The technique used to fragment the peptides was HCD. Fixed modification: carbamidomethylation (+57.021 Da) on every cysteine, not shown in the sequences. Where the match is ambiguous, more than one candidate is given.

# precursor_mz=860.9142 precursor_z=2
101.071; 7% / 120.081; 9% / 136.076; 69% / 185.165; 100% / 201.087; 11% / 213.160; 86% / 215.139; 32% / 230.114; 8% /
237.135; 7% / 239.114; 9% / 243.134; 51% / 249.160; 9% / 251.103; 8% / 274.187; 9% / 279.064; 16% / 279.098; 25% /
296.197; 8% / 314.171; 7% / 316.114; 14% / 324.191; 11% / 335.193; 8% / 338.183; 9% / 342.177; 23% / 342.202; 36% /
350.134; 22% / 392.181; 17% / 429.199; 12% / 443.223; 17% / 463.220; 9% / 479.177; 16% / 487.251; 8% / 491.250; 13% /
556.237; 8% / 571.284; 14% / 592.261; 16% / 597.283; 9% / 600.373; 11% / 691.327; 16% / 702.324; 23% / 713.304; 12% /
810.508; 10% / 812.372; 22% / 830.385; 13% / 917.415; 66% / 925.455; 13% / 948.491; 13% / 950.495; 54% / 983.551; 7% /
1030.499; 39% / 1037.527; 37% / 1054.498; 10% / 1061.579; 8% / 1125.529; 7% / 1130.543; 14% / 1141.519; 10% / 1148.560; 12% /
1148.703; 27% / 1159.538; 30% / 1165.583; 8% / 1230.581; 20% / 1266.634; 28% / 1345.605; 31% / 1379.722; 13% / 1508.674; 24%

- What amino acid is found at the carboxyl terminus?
  S = serine.

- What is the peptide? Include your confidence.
  VLYDAELSQMQTHVS
Certainty: 99%

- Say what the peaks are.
  y3 342.177 | y4 443.223 | y5 571.284 | y6 702.324 | y7 830.385 | y8 917.415 | y9 1030.499 | y10 1159.538 | y11 1230.581 | y12 1345.605 | y13 1508.674 | b2 213.160 | b4 491.250 | b6 691.327 | y7-H2O 812.372 | a2 185.165 | internal-AE 201.087 | internal-EL-CO 215.139 | internal-QT 230.114 | internal-HV 237.135 | internal-TH 239.114 | internal-EL 243.134 | internal-YD-CO 251.103 | internal-YD 279.098 | internal-AEL 314.171 | internal-DAE 316.114 | internal-THV 338.183 | internal-YDA 350.134 | internal-LYD 392.181 | internal-DAEL 429.199 | internal-LYDA 463.220 | internal-YDAE 479.177 | imm Q 101.071 | imm Y 136.076

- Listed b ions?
  b2, b4 and b6.